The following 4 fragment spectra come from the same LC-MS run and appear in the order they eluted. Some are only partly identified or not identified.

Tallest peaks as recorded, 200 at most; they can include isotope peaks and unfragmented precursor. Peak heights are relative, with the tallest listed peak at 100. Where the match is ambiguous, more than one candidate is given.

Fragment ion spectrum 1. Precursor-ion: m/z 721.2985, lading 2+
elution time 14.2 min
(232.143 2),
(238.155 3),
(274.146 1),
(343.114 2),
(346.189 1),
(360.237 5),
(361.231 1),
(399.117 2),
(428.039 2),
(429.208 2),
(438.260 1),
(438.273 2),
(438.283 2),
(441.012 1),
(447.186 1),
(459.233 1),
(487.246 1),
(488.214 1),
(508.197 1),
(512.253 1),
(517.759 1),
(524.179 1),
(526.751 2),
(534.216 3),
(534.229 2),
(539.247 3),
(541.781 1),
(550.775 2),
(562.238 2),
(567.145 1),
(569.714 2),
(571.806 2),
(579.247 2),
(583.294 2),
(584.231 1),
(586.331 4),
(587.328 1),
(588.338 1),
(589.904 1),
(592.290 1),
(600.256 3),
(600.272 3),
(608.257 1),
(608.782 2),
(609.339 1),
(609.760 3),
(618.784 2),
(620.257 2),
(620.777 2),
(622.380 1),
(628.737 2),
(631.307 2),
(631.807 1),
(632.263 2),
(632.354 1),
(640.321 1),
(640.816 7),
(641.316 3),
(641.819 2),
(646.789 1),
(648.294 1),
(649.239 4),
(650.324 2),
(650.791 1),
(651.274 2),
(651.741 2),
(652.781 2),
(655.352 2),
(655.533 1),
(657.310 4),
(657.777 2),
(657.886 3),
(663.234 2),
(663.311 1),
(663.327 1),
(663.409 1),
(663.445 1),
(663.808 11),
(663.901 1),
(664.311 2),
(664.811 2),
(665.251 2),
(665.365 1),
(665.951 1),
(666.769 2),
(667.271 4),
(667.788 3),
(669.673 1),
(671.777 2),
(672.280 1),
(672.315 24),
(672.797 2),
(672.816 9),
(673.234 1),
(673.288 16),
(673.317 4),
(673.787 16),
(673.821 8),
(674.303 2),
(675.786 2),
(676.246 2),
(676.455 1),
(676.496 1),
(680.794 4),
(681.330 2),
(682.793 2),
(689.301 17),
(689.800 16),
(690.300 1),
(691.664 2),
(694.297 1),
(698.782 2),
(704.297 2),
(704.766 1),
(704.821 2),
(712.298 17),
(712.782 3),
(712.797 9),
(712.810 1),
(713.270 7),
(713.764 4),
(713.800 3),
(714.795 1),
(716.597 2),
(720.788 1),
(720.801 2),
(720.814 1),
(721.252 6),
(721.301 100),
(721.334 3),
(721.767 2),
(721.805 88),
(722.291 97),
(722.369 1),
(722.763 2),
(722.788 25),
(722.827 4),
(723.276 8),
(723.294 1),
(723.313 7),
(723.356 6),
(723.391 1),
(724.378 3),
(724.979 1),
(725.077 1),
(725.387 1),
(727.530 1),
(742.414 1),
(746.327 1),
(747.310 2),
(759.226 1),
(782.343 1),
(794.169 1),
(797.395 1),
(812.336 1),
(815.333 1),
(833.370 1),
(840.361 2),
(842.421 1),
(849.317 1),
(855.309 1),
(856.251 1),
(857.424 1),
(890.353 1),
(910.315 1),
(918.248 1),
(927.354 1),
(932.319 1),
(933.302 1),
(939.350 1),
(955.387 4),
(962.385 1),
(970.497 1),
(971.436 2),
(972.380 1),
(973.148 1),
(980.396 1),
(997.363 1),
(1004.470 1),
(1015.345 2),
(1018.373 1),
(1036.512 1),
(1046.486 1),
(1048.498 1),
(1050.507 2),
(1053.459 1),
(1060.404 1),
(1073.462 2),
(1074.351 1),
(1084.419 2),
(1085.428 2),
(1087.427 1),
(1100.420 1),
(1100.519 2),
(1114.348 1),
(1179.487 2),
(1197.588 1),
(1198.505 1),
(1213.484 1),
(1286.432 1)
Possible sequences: {"M[Oxidation]PIEDSS[Phospho]PEKGR": 0.85, "M[Oxidation]PIEDS[Phospho]SPEKGR": 0.10}
Theoretical neutral mass: 1440.5956 Da | Precursor error: -9.1 ppm | Protein's organism: Homo sapiens
Peak identities (top candidate):
232.143	y2
360.237	y3
586.331	y5
840.361	y7
955.387	y8
1084.419	y9
655.352	y6-H3PO4
857.424	y8-H3PO4
429.208	y8-H3PO4²⁺
534.216	y9-NH3²⁺
1179.487	y10-H2O
584.231	b5-H2O
1018.373	b9-CH4SO
672.315	parent-H3PO4²⁺
689.301	parent-CH4SO²⁺
712.298	parent-H2O²⁺
712.782	parent-NH3²⁺
721.301	parent²⁺
672.816	parent-H3PO4²⁺ isotope
673.317	parent-H3PO4²⁺ 2nd isotope
689.800	parent-CH4SO²⁺ isotope
690.300	parent-CH4SO²⁺ 2nd isotope
712.797	parent-H2O²⁺ isotope
721.805	parent²⁺ isotope
1085.428	y9 isotope

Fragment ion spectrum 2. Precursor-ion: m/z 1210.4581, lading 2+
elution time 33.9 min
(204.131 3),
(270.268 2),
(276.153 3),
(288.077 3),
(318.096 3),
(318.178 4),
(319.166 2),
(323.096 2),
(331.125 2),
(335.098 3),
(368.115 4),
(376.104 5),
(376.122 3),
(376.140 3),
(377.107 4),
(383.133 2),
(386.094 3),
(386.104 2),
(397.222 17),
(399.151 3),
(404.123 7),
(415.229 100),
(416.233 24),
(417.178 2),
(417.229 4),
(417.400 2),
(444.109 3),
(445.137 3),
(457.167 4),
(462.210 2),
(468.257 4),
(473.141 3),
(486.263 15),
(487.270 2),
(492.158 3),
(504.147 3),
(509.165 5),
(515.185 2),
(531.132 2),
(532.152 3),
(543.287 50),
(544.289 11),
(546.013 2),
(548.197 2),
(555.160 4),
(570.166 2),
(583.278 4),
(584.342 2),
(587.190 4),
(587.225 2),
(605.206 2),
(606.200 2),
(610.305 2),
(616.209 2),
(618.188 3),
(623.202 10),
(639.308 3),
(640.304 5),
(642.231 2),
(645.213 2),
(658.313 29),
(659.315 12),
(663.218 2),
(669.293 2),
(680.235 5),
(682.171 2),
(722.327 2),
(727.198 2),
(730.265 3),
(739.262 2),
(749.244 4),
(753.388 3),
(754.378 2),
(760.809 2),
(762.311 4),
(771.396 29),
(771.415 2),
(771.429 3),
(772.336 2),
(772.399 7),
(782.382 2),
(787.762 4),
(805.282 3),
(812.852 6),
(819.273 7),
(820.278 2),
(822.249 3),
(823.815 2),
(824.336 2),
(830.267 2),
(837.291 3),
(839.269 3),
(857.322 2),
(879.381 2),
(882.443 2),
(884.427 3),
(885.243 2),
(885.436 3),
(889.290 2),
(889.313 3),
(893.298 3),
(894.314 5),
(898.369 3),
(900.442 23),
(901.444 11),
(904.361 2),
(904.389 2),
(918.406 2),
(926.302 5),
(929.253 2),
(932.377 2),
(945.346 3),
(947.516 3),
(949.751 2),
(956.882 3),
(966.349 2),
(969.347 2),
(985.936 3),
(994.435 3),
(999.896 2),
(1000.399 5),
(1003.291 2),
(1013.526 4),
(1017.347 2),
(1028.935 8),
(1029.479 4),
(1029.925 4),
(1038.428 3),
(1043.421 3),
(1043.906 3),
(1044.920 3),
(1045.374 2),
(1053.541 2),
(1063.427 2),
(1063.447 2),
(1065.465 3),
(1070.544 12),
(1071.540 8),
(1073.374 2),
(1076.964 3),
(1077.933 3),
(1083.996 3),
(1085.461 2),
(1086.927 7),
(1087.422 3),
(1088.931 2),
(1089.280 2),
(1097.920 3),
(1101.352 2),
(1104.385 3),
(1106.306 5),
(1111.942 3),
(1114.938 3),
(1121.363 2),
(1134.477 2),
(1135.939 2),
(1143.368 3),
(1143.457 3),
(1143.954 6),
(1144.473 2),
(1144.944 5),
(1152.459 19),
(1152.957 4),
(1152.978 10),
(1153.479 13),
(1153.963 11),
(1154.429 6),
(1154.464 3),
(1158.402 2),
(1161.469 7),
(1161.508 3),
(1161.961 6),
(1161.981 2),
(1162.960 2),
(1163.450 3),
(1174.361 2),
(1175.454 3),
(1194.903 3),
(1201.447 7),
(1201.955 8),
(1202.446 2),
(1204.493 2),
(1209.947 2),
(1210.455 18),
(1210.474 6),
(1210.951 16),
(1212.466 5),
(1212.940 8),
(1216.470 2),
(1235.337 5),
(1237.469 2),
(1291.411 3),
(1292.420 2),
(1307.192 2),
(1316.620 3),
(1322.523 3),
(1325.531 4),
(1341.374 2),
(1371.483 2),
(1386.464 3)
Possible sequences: {"C[Carbamidomethyl]SSSSGGGS[Phospho]SGDEDGLELDGAPGGGK": 0.65, "C[Carbamidomethyl]SSSSGGGSS[Phospho]GDEDGLELDGAPGGGK": 0.35}
Protein's organism: Homo sapiens
Peak identities (top candidate):
204.131	y2
318.178	y4
415.229	y5
486.263	y6
543.287	y7
658.313	y8
771.396	y9
900.442	y10
1013.526	y11
1070.544	y12
999.896	y22²⁺
1043.421	y23²⁺
1086.927	y24²⁺
335.098	b3
509.165	b5
623.202	b7
680.235	b8
1106.306	b12
1235.337	b13
640.304	y8-H2O
753.388	y9-H2O
754.378	y9-NH3
882.443	y10-H2O
994.435	y23-H3PO4²⁺
1077.933	y24-H2O²⁺
404.123	b4-H2O
605.206	b7-H2O
749.244	b9-H3PO4
893.298	b11-H3PO4
1161.469	parent-H3PO4²⁺
1201.447	parent-H2O²⁺
1210.455	parent²⁺
416.233	y5 isotope
487.270	y6 isotope
544.289	y7 isotope
659.315	y8 isotope
901.444	y10 isotope
1071.540	y12 isotope
1087.422	y24²⁺ isotope
1161.961	parent-H3PO4²⁺ isotope
1201.955	parent-H2O²⁺ isotope
1210.951	parent²⁺ isotope

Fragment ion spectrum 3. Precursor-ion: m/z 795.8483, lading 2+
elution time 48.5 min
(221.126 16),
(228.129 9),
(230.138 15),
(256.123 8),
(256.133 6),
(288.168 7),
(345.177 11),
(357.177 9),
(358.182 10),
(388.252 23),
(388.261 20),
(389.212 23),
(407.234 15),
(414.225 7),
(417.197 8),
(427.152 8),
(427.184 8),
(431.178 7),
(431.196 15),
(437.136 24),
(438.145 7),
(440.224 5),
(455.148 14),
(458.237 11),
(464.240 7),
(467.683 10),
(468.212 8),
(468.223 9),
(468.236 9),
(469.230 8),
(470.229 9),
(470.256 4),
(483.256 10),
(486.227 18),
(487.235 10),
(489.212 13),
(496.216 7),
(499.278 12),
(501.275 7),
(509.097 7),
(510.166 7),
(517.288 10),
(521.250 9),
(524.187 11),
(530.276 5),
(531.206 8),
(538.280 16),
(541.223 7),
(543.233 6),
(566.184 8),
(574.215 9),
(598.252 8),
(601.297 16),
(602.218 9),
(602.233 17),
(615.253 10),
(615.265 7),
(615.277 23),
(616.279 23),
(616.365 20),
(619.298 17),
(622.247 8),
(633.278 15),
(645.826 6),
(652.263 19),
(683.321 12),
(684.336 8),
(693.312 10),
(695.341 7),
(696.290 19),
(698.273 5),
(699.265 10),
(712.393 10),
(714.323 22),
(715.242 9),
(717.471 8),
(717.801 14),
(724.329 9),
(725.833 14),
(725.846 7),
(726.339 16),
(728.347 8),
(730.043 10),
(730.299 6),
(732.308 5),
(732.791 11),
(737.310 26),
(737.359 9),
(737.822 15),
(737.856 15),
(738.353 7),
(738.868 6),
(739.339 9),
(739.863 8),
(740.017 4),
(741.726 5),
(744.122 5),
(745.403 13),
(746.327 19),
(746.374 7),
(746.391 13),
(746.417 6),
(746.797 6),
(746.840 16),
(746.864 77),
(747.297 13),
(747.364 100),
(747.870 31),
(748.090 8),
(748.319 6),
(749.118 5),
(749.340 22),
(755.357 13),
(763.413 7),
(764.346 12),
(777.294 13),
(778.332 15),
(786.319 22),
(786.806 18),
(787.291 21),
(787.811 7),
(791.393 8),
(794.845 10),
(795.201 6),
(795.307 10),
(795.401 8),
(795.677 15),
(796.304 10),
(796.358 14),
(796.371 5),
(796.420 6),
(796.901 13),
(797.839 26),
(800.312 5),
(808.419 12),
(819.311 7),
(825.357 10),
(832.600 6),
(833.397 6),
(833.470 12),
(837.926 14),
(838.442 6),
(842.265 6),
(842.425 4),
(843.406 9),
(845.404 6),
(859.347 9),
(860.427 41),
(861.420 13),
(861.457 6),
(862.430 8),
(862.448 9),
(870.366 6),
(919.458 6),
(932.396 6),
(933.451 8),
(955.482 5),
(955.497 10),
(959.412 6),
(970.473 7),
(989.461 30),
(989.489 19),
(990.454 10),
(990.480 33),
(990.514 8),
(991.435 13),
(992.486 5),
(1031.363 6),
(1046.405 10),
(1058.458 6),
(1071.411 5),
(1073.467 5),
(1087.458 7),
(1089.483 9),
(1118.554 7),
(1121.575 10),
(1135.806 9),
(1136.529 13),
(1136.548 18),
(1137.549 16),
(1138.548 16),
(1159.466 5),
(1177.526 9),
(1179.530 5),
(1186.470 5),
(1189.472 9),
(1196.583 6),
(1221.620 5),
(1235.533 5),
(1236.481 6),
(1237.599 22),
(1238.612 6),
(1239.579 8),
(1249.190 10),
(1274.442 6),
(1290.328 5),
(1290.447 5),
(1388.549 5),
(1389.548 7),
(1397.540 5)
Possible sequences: {"SS[Phospho]VTFEDEVEQIK": 0.55, "S[Phospho]SVTFEDEVEQIK": 0.45}
Protein's organism: Homo sapiens
Peak identities (top candidate):
388.252	y3
517.288	y4
616.365	y5
745.403	y6
860.427	y7
989.489	y8
1136.548	y9
1237.599	y10
619.298	y10²⁺
455.148	b4
602.218	b5
499.278	y4-H2O
842.425	y7-H2O
843.406	y7-NH3
486.227	y8-H2O²⁺
256.123	b3-H3PO4
357.177	b4-H3PO4
437.136	b4-H2O
633.278	b6-H3PO4
748.319	b7-H3PO4
746.864	parent-H3PO4²⁺
470.256	internal-VEQI
747.364	parent-H3PO4²⁺ isotope
747.870	parent-H3PO4²⁺ 2nd isotope
1137.549	y9 isotope
1138.548	y9 2nd isotope
1238.612	y10 isotope

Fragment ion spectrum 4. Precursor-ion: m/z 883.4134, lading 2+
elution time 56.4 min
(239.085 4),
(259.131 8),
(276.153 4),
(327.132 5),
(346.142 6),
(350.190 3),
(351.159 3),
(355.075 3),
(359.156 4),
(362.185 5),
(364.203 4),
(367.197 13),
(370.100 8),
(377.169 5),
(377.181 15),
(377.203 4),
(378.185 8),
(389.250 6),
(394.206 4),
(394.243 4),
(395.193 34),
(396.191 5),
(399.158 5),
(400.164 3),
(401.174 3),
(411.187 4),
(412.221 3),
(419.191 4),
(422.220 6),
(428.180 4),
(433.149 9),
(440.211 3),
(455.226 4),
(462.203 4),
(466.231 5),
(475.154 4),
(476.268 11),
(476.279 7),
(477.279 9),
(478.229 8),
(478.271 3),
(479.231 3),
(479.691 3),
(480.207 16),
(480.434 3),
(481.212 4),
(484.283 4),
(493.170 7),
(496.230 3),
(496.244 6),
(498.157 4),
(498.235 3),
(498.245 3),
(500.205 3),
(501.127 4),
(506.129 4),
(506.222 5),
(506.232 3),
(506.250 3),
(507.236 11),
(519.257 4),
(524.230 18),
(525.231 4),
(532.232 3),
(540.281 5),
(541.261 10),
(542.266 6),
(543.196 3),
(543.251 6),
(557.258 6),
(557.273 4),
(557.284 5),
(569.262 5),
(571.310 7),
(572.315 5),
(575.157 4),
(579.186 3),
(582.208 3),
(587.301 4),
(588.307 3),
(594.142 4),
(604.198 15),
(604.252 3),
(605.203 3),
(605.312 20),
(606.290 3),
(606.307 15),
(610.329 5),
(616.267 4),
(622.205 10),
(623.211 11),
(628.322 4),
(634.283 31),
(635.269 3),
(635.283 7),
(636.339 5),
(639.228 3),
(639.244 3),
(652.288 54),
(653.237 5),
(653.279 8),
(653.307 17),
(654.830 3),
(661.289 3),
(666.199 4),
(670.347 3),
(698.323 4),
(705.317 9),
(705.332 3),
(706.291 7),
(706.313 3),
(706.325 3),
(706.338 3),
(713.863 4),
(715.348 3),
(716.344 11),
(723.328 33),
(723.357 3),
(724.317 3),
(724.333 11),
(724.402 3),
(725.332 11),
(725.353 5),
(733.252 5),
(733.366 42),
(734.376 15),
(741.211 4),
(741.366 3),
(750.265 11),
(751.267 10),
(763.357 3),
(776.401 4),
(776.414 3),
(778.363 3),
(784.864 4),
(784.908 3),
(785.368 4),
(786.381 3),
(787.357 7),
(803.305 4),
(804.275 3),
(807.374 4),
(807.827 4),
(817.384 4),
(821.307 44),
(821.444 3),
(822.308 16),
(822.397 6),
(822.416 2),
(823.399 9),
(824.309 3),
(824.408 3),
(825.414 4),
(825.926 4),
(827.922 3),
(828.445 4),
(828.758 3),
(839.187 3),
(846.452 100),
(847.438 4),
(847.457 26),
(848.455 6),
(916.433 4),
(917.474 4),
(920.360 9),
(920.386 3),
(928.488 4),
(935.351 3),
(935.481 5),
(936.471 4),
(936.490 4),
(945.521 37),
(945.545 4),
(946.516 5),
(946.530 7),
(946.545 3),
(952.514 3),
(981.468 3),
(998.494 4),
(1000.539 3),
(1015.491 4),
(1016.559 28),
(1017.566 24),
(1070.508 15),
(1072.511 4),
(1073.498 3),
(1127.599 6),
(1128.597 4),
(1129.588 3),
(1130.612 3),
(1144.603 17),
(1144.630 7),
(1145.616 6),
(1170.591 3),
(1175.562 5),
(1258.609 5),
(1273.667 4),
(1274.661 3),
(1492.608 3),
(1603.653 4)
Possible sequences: {"[Gln->pyro-Glu]-QLS[Phospho]TEQAVLQESLEK": 0.80, "[Gln->pyro-Glu]-QLST[Phospho]EQAVLQESLEK": 0.15}
Protein's organism: Homo sapiens
Peak identities (top candidate):
276.153	y2
476.268	y4
605.312	y5
733.366	y6
846.452	y7
945.521	y8
1016.559	y9
1144.630	y10
1273.667	y11
493.170	b4
622.205	b5
750.265	b6
821.307	b7
920.360	b8
259.131	y2-NH3
587.301	y5-H2O
715.348	y6-H2O
716.344	y6-NH3
828.445	y7-H2O
928.488	y8-NH3
1127.599	y10-NH3
628.322	y11-H2O²⁺
395.193	b4-H3PO4
475.154	b4-H2O
524.230	b5-H3PO4
604.198	b5-H2O
652.288	b6-H3PO4
733.252	b6-NH3
723.328	b7-H3PO4
803.305	b7-H2O
804.275	b7-NH3
822.397	b8-H3PO4
935.481	b9-H3PO4
359.156	internal-TEQ
525.231	b5-H3PO4 isotope
605.203	b5-H2O isotope
724.333	b7-H3PO4 isotope
725.332	b7-H3PO4 2nd isotope
751.267	b6 isotope
822.308	b7 isotope
847.457	y7 isotope
848.455	y7 2nd isotope
936.490	b9-H3PO4 isotope
946.530	y8 isotope
1017.566	y9 isotope
1128.597	y10-NH3 isotope
1274.661	y11 isotope

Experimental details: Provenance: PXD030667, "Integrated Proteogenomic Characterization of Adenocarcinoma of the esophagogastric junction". The sample analysed here came from Homo sapiens. Digestion was done with trypsin. For these measurements the instrument was autoflex.